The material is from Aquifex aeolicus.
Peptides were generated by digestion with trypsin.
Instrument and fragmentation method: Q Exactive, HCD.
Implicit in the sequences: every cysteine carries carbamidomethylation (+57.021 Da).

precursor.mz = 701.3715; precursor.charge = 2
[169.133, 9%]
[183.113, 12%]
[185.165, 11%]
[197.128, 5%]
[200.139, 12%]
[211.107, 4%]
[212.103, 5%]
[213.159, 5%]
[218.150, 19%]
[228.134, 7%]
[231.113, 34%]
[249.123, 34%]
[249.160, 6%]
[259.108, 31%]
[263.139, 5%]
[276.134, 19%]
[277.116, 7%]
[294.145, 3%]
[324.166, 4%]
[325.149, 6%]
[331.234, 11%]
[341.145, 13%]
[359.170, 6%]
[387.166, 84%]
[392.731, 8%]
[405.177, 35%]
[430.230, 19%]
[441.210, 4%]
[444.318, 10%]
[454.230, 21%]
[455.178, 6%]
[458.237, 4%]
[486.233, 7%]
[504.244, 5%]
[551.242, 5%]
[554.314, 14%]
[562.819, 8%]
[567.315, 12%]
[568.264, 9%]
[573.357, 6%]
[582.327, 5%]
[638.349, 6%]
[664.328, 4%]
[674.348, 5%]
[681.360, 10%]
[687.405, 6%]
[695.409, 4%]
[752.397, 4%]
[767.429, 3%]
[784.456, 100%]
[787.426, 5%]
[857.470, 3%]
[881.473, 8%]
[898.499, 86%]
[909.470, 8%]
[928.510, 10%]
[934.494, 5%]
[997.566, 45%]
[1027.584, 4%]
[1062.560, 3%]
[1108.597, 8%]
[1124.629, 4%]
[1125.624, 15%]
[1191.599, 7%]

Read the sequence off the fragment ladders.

The 2+ precursor at m/z 701.3715 corresponds to a neutral mass of 1400.728 Da.

y ions, from the C-terminus, starting at water plus a proton (19.018):
y2 218.150: +199.132 = a gap, perhaps A + K
y3 331.234: +113.084 = L/I
y4 444.318: +113.084 = L/I
y5 573.357: +129.039 = E
y6 687.405: +114.048 = N
y7 784.456: +97.051 = P
y8 898.499: +114.043 = N
y9 997.566: +99.067 = V
y10 1125.624: +128.058 = Q
What remains between the final y ion and the whole peptide (MH+)? 276.11 = a gap, perhaps E + F

b fragments, read from the N-terminus, starting with one proton (1.007):
b2 277.116: +276.109 = a gap, perhaps E + F
b3 405.177: +128.061 = Q
b4 504.244: +99.067 = V

From these steps alone: [276.109 Da]QVNPNELL[199.132 Da]. L stands for leucine or isoleucine, which have the same mass.

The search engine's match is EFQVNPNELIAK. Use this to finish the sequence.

276.109 Da is EF, whose residues add up to 276.111.
199.132 Da is AK, whose residues add up to 199.132.
Its calculated mass is 1400.730 Da, and the precursor gives 1400.728.

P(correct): 99%
Matched peaks:
mz,ion
200.139,y2-H2O
212.103,internal NP
218.150,y2
228.134,internal QV
249.123,a2
259.108,b2-H2O
276.134,internal FQ
277.116,b2
331.234,y3
341.145,internal PNE
387.166,b3-H2O
392.731,y7++
405.177,b3
444.318,y4
454.230,internal PNEL
486.233,b4-H2O
504.244,b4
554.314,y10-H2O++
567.315,internal PNELI
573.357,y5
638.349,internal PNELIA
687.405,y6
767.429,y7-NH3
784.456,y7
881.473,y8-NH3
898.499,y8
997.566,y9
1108.597,y10-NH3
1125.624,y10